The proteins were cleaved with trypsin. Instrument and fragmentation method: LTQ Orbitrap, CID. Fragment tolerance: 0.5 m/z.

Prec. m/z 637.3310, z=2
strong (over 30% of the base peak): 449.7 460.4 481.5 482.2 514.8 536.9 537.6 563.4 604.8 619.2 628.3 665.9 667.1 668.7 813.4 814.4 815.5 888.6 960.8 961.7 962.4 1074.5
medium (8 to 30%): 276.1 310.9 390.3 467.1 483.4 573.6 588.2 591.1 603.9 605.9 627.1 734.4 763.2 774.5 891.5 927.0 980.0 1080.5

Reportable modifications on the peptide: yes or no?
No modifications to list.

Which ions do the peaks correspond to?
276.1 (y2), 460.4 (y4), 588.2 (y5), 774.5 (y7), 888.6 (y8), 1074.5 (y9), 537.6 (y9²⁺), 573.6 (y10²⁺), 482.2 (b5-H2O), 628.3 (precursor-H2O²⁺)

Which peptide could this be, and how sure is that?
GAAWNSVQIAEK - secure

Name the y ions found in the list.
y2, y4, y5, y7, y8, y9 and y10.